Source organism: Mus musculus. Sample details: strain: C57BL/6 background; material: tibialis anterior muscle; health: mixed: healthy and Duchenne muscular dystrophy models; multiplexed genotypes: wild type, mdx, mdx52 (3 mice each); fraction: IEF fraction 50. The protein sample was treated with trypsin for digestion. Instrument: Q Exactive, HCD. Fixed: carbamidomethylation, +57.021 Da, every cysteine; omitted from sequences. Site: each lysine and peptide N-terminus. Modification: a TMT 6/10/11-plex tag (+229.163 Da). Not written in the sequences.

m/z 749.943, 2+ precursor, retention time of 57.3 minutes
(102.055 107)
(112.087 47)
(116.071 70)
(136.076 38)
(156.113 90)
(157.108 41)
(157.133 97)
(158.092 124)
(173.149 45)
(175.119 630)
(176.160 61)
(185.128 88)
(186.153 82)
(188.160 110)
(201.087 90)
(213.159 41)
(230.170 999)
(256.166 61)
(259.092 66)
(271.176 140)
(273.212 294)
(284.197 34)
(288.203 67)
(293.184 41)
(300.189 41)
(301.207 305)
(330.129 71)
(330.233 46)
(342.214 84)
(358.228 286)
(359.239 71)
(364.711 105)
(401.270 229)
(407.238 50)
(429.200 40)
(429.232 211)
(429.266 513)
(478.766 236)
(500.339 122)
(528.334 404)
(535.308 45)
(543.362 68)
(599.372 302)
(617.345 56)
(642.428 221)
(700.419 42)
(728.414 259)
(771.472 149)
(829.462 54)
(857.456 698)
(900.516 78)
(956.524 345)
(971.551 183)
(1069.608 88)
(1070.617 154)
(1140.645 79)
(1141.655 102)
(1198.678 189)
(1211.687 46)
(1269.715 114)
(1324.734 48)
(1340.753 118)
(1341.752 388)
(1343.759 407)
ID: AGAVAEEVLAAIR (confidence 99%)
PTMs: only the fixed ones | Formula: C63[13C]4H116N17[15N]O20 | Theoretical neutral mass: 1497.8718 Da | Bonds covered: 12 of 12 | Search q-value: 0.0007
Marked peaks: 230.170 -> cleaved tag, 857.456 -> b7, 175.119 -> y1, 429.266 -> b3, 528.334 -> b4, 956.524 -> b8, 301.207 -> b1, 599.372 -> b5, 273.212 -> a1, 358.228 -> b2, 728.414 -> b6, 401.270 -> a3, 642.428 -> y6, 1198.678 -> y12, 971.551 -> y9, 1070.617 -> y10, 771.472 -> y7, 271.176 -> y2-NH3, 158.092 -> y1-NH3, 500.339 -> a4, 102.055 -> imm(E), 1141.655 -> y11, 157.133 -> LA-CO internal, 201.087 -> AE internal, 1069.608 -> b9, 185.128 -> LA internal, 342.214 -> y3-NH3, 1140.645 -> b10, 900.516 -> y8, 359.239 -> y3, 330.129 -> AEE internal, 543.362 -> y5, 288.203 -> y2, 259.092 -> EE internal, 256.166 -> LAA internal, 829.462 -> a7, 112.087 -> imm(R-NH3), 330.233 -> a2, 1211.687 -> b11, 700.419 -> a6, 157.108 -> y1-H2O, 213.159 -> VL internal, 429.200 -> VAEE internal, 284.197 -> VLA internal